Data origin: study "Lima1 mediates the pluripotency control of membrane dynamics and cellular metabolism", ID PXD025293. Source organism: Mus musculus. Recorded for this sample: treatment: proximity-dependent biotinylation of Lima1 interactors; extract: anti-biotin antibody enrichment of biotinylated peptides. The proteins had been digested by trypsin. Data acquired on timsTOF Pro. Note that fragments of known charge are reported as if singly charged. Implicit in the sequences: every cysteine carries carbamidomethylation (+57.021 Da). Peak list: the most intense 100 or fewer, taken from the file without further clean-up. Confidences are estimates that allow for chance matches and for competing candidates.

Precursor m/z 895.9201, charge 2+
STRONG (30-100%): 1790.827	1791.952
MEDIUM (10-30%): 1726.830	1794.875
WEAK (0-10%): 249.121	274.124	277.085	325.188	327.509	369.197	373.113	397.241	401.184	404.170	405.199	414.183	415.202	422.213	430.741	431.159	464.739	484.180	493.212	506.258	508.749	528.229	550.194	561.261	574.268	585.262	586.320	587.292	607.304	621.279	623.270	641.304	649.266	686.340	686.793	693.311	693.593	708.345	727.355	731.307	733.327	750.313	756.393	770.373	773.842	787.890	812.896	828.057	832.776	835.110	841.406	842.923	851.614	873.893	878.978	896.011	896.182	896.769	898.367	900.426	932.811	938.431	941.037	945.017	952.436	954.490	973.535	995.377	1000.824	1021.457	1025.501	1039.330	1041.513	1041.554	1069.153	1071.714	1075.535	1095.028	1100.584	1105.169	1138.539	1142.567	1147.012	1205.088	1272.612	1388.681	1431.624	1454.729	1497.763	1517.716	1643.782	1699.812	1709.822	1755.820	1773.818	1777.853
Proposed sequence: CIEM[+15.9949]VTSLAYTHHGR (probable)
Chemical formula: C75H119N23O24S2; Calculated mass: 1789.8240 Da; Bonds covered: 11 of 14; Source protein: 26S proteasome non-ATPase regulatory subunit 5 (Psmd5, Q8BJY1); Protein positions: 227-241; Species: Mus musculus
Peak assignments: 274.124 b2; 369.197 y3; 506.258 y4; 550.194 b4; 607.304 y5; 649.266 b5; 750.313 b6; 770.373 y6; 841.406 y7; 954.490 y8; 1021.457 b9; 1041.513 y9; 1142.567 y10; 1388.681 y12; 1517.716 y13; 1790.827 parent